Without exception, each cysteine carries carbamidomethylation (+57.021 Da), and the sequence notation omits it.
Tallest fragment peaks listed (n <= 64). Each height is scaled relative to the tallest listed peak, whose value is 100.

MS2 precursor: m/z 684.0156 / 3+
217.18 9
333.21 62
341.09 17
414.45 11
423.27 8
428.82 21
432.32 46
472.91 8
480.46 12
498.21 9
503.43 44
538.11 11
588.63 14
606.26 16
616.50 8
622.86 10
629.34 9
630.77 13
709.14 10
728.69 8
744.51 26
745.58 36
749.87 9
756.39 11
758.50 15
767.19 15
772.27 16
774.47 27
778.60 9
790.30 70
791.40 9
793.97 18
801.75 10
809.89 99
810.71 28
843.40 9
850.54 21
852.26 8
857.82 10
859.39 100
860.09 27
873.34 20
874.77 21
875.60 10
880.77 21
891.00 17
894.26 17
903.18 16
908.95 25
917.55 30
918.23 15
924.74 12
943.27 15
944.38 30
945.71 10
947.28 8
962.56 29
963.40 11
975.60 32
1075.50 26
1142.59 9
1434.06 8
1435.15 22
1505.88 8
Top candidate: SEMEEALTAITEELAVSVK, probability 0.99
Formula: C87H148N20O34S
Calculated monoisotopic mass: 2049.0188 Da
Bond coverage: 13 of 18
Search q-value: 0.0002
From protein: Neurofilament medium polypeptide (NEFM, O77788)
Protein positions: 468-486
Species: Bos taurus
Residues the ladder does not order: S1-E2, A6-L7, T8-A9, V18-K19
Ion assignments: b16++ at 859.39 | b15++ at 809.89 | b7 at 790.30 | y3 at 333.21 | y4 at 432.32 | y5 at 503.43 | y7 at 745.58 | y9 at 975.60 | y17++ at 917.55 | b9 at 962.56 | b14++ at 774.47 | b10 at 1075.50 | y8 at 874.77 | b16-H2O++ at 850.54 | b8-H2O at 873.34 | b17-H2O++ at 894.26 | b17++ at 903.18 | b5 at 606.26 | b7-H2O at 772.27 | y12++ at 630.77 | b9 isotope at 963.40 | y8 isotope at 875.60 | b13-H2O++ at 709.14 | y15-H2O++ at 778.60 | b7 isotope at 791.40 | b2 at 217.18 | y16++ at 852.26 | y6 at 616.50 | b9-H2O++ at 472.91

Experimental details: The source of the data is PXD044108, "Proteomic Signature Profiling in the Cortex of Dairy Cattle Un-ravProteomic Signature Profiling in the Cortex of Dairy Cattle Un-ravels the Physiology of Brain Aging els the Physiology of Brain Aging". Material from Bos taurus was analysed. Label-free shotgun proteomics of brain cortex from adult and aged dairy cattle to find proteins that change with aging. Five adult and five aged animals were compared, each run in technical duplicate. Recorded for this sample: material: brain cortex; health: healthy; treatment: adult (7-12 years). The digesting enzyme was trypsin. How were the spectra acquired? On LTQ Orbitrap, using CID. Fragments were measured at unit resolution, so match them within 0.5 m/z.